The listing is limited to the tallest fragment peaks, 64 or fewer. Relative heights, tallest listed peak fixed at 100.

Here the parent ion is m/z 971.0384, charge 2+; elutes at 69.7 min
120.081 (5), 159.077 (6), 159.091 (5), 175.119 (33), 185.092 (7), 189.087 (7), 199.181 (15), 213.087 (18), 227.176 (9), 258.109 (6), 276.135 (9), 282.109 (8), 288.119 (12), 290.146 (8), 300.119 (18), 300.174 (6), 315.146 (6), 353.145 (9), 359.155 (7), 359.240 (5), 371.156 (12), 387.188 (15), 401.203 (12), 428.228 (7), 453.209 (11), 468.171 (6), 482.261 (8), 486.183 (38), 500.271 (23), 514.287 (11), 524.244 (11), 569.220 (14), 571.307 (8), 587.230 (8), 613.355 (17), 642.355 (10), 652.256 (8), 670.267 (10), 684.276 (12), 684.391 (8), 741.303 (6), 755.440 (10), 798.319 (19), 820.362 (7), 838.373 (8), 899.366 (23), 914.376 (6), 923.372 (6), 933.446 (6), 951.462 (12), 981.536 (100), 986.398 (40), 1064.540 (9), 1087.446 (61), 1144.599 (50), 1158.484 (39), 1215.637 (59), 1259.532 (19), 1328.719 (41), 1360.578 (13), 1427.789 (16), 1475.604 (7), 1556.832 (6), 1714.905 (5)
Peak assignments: 175.119 y(1), 359.240 y(3), 642.355 y(6), 755.440 y(7), 981.536 y(9), 1144.599 y(10), 1215.637 y(11), 1328.719 y(12), 1427.789 y(13), 1556.832 y(14), 1714.905 y(16), 227.176 b(2), 514.287 b(5), 613.355 b(6), 482.261 y(9)-H2O++, 199.181 a(2), 288.119 int SAE, 387.188 int SAEV, 401.203 int ISAE
Call: IISAEVIAYPELGPEAIR
Conf.: confident, 99%
Modified residues: none
Molecular formula: C89H145N21O27
Calculated mass: 1940.0619 Da
Backbone bonds with an ion: 11 of 17

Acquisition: The sample was digested using trypsin. MS instrument: Orbitrap Exploris 480 | fragmentation: HCD.